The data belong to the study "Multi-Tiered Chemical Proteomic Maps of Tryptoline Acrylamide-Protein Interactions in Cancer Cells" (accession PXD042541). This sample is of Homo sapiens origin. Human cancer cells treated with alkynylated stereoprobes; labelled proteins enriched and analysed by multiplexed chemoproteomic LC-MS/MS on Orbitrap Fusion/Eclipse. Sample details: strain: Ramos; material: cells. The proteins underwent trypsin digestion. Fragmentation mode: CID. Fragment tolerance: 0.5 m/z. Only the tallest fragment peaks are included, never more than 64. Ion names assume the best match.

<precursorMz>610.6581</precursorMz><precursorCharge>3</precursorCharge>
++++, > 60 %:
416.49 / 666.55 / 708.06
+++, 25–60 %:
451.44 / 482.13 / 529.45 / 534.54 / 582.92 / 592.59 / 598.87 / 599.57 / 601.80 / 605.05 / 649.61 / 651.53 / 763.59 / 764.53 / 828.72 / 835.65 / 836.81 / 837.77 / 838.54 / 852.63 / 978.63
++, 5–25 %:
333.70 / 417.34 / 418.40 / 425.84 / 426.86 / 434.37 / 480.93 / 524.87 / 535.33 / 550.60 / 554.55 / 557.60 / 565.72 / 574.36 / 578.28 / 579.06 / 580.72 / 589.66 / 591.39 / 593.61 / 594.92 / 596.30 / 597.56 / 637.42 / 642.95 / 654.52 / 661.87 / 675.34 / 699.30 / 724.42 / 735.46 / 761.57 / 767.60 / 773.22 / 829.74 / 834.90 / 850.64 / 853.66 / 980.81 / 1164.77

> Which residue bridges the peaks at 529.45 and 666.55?
Observed difference: 137.10. Matching residue: histidine (H). Residue mass: 137.06.

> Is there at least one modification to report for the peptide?
Yes; a TMTpro tag on the N-terminus.

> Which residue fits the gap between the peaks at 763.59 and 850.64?
Gap: 87.05 | Match: serine (S) | Residue mass: 87.03

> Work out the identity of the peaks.
416.49 is y3 | 417.34 is y3 M+1 | 425.84 is b6(2+) | 426.86 is y6(2+) | 434.37 is b1 | 480.93 is b7-H2O(2+) | 529.45 is y4 | 534.54 is y8(2+) | 582.92 is b8(2+) | 591.39 is y9(2+) | 592.59 is b3 | 593.61 is b3 M+1 | 605.05 is precursor-H2O(3+) | 649.61 is b4 or y5-NH3 | 651.53 is b9(2+) | 666.55 is y5 | 699.30 is y12(2+) or b10-H2O(2+) | 708.06 is b10(2+) | 763.59 is b5 | 764.53 is b11(2+) | 828.72 is b12(2+) | 850.64 is b6 | 852.63 is y6 | 853.66 is y6 M+1 | 978.63 is b7 | 980.81 is y7 | 1164.77 is b8 or y9-NH3

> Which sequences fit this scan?
(tmtpro)-ESAGNSQWHLLQR
P(correct): 0.99